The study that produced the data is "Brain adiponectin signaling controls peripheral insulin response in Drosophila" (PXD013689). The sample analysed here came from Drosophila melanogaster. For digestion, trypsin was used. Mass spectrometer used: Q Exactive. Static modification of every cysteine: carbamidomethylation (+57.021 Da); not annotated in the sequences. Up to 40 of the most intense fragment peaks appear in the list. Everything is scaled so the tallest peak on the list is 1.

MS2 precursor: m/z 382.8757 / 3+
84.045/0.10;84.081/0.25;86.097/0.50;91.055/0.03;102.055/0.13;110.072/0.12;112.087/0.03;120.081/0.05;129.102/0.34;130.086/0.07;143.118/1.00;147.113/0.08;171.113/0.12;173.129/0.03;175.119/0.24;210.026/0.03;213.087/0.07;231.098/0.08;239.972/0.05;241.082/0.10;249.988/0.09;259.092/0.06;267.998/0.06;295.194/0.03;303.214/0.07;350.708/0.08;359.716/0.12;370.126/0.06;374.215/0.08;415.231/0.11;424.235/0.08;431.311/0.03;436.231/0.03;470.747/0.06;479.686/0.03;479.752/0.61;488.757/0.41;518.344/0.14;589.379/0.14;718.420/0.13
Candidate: GIEEEASKKR
Chance of being right: 0.99
Other contenders: none
Mods: none
Calculated monoisotopic mass: 1145.6041 Da
Intensity explained: 78%
Bond coverage: 8 of 9
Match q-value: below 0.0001
Protein: Large ribosomal subunit protein eL24 (RpL24, Q9VJY6)
Taxon: Drosophila melanogaster
Observed mass: 1145.605 Da
Ion assignments: 84.045 [E-18 immonium]; 84.081 [K-17 immonium]; 86.097 [L/I immonium]; 102.055 [E immonium]; 112.087 [R-17 immonium]; 143.118 [a2]; 171.113 [b2]; 175.119 [y1]; 231.098 [internal EE-28]; 241.082 [internal EE-18]; 259.092 [internal EE]; 295.194 [y5^2]; 303.214 [y2]; 350.708 [y6-18^2]; 359.716 [y6^2]; 415.231 [y7-18^2]; 424.235 [y7^2]; 431.311 [y3]; 479.752 [y8-18^2]; 488.757 [y8^2]; 518.344 [y4]; 589.379 [y5]; 718.420 [y6]